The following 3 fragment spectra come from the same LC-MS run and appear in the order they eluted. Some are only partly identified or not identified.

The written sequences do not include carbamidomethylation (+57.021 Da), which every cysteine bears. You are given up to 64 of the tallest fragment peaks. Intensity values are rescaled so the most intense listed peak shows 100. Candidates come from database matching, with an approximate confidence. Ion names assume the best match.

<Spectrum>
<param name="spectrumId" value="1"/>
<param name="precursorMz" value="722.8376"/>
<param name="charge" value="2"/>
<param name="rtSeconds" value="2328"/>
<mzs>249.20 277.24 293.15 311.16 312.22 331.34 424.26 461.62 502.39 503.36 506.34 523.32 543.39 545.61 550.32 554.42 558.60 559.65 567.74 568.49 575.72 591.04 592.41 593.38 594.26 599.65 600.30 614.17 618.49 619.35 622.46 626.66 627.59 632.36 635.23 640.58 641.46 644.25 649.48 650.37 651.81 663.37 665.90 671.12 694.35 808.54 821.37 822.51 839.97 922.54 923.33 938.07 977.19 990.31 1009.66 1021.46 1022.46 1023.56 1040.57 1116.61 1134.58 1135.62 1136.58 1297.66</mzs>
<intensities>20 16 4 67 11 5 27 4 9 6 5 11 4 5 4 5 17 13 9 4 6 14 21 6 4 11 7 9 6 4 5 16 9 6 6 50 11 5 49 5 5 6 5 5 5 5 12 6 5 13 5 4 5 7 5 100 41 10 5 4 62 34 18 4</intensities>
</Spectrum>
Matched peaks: 293.15: y2-H2O; 311.16: y2; 424.26: y3; 502.39: b9-H2O²⁺; 523.32: y4; 567.74: b10²⁺; 592.41: b5; 593.38: b5 M+1; 649.48: b11²⁺; 821.37: b7; 822.51: b7 M+1; 922.54: b8; 1009.66: y8; 1021.46: b9; 1022.46: b9 M+1; 1116.61: b10-H2O; 1134.58: b10; 1135.62: b10 M+1; 1297.66: b11
Top hit: ASNYRNN[Deamidated]TVLYE (45%); or ASNYRN[Deamidated]NTVLYE (40%); or ASN[Deamidated]YRNNTVLYE (10%)

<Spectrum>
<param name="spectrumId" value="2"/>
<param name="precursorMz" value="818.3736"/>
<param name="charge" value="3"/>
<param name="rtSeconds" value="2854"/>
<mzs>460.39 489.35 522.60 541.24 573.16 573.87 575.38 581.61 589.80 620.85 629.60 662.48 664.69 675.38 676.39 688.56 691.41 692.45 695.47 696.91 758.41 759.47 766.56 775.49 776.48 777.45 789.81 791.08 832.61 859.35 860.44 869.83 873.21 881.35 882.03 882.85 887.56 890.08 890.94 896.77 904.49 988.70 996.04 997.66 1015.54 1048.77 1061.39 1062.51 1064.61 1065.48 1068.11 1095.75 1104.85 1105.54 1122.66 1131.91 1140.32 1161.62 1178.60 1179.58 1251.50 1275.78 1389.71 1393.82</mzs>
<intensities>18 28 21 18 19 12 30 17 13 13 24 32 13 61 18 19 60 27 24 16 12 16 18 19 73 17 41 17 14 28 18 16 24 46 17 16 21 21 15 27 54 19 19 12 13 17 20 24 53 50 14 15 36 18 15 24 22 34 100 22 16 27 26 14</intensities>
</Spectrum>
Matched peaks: 460.39: y4; 489.35: b5; 575.38: y5; 589.80: y10²⁺; 662.48: y6; 691.41: b6; 692.45: b6 M+1; 695.47: b12²⁺; 696.91: y12²⁺; 759.47: y7-NH3; 766.56: b13-H2O²⁺; 775.49: b13²⁺; 776.48: y7; 777.45: y7 M+1; 789.81: y13²⁺; 882.03: y15²⁺; 887.56: y8-NH3 or b15-H2O²⁺; 896.77: b15²⁺; 904.49: y8; 988.70: b17-H2O²⁺; 997.66: b17²⁺; 1064.61: y9; 1095.75: b19-H2O²⁺; 1104.85: b19²⁺; 1140.32: b20²⁺ or y20-H2O²⁺; 1178.60: y10; 1179.58: y10 M+1; 1275.78: b11; 1389.71: b12
Top hit: RGM[Oxidation]GAW[Oxidation]PSWTLNCQNSDTLAR (35%); or RGM[Oxidation]GAWPSW[Oxidation]TLNCQNSDTLAR (25%); or RGM[Oxidation]GAWP[Oxidation]SWTLNCQNSDTLAR (10%); or none of these (30%)

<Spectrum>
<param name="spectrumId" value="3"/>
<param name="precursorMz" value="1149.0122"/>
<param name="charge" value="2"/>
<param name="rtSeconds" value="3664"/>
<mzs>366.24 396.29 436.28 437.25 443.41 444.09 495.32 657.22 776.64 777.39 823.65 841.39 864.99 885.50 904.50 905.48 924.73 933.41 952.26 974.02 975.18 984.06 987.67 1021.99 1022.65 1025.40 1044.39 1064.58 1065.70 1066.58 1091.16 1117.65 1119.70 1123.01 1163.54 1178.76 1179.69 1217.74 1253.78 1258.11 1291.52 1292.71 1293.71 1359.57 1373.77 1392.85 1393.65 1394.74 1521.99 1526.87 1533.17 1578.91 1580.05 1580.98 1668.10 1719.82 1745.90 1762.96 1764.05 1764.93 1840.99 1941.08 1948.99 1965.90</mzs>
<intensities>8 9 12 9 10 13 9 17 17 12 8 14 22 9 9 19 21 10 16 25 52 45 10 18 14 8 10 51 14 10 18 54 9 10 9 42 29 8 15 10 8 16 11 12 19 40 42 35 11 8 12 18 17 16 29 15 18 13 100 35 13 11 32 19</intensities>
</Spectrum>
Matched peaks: 443.41: y4-NH3; 776.64: y7; 904.50: y8; 905.48: b8; 975.18: y16²⁺; 1064.58: y9; 1065.70: y9 M+1; 1119.70: b10; 1178.76: y10; 1179.69: y10 M+1; 1392.85: y12; 1393.65: b12; 1394.74: b12 M+1; 1578.91: y13; 1580.05: y13 M+1; 1745.90: y15-NH3; 1762.96: y15; 1948.99: y16
Top hit: GM[Dioxidation]GAWPSWTLNCQNSDTLAR (35%); or none of these (65%)

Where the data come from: Organism: Sus scrofa domesticus. Conditions of this sample: strain: Pietrain; material: epididymal spermatozoa; health: mature fertile; fraction: gel band 18; extract: SDS extraction, SDS-PAGE in-gel tryptic digest. The protein sample was treated with trypsin for digestion. The mass spectrometer used was LTQ Orbitrap Velos, with CID as the fragmentation method. Fragment m/z values are accurate only to about 0.5.